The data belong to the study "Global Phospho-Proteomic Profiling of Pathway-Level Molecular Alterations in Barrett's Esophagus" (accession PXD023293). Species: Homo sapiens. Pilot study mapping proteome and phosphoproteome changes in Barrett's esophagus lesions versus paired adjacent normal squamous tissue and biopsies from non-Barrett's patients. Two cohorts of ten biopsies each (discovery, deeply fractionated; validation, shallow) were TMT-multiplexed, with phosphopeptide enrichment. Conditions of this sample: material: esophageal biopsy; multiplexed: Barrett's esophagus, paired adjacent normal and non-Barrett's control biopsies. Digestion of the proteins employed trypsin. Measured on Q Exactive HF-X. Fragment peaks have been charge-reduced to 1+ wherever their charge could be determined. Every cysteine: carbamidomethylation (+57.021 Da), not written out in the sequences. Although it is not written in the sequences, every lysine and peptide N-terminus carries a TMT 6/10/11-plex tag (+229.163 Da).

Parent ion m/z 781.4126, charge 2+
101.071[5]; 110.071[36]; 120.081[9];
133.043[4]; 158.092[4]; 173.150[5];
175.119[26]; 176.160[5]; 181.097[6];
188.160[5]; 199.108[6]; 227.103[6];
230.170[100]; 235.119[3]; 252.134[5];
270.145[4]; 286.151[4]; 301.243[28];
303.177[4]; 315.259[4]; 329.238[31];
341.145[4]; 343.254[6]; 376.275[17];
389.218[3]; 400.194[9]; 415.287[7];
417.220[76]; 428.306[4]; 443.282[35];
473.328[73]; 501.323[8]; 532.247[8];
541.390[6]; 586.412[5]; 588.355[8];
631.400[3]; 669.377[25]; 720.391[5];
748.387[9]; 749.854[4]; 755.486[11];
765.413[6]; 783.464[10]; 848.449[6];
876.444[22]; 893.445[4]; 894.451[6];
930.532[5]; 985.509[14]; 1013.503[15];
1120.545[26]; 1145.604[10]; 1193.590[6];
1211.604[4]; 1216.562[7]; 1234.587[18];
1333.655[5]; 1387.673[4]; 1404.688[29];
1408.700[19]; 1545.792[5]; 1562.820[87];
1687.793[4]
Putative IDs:
- VNPEIFTN[Deamidated]NQR	99%
Chemical formula: C65[13C]4H109N18[15N]O22
Precursor mass error: +0.5 ppm
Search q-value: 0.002
Annotation:
230.170,whole tag
417.220,y3+
443.282,b2+
329.238,b1+
301.243,a1+
175.119,y1+
669.377,b4+
1145.604,b8+
120.081,imm(F)
400.194,y3-NH3+
532.247,y4+
1216.562,y10-NH3+
415.287,a2+
101.071,imm(Q)
303.177,y2+
286.151,y2-NH3+
341.145,internal-NPE
893.445,y7+
158.092,y1-NH3+